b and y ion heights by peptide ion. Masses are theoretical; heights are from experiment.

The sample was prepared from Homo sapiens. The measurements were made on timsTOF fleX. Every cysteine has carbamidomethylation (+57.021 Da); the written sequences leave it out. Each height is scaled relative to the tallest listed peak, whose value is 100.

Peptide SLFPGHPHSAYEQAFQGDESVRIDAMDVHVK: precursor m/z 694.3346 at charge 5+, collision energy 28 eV
383.240 49 y3
482.309 48 y4
597.788 63 b11^2
639.325 31 b6
662.309 60 b12^2
726.339 43 b13^2
749.888 29 y13^2
761.857 32 b14^2
807.401 100 y14^2
835.392 38 b15^2
835.912 70 y15^2
899.421 41 b16^2
899.941 37 y16^2
914.440 62 y8
973.475 42 y17^2
1451.670 35 b13

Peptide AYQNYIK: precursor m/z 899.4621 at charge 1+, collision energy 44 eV
363.166 100 b3
423.260 11 y3
477.209 34 b4
537.303 98 y4
640.273 64 b5
665.362 49 y5
753.357 11 b6
828.425 22 y6

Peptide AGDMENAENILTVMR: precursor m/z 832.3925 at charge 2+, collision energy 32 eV
244.093 51 b3
306.159 59 y2
405.228 52 y3
504.176 50 b5
506.276 100 y4
618.219 19 b6
619.360 96 y5
689.256 62 b7
732.444 47 y6
818.299 31 b8
846.487 48 y7
975.529 81 y8
1045.426 61 b10
1046.566 57 y9
1158.510 46 b11
1160.609 31 y10
1489.666 34 b14

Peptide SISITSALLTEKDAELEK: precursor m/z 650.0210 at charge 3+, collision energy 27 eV
723.888 40 y13^2
774.412 100 y14^2
836.954 5 b16^2
874.470 90 y16^2
1062.531 5 y9
1175.615 47 y10
1288.699 43 y11

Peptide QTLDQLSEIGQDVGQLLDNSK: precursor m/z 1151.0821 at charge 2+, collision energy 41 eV
689.383 100 y6
699.367 48 b6
786.399 41 b7
874.463 48 y8
915.442 94 b8
973.531 51 y9
1085.547 49 b10
1088.558 63 y10
1273.638 53 y12

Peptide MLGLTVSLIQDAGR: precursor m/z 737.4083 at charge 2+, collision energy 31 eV
245.132 31 b2
302.153 100 b3
415.237 99 b4
418.204 76 y4
516.285 74 b5
546.263 47 y5
615.353 15 b6
659.347 39 y6
702.385 24 b7
772.431 94 y7
815.470 29 b8
859.463 50 y8
928.554 13 b9
958.532 31 y9
1059.579 61 y10
1172.663 26 y11
1229.685 36 y12
1242.676 6 b12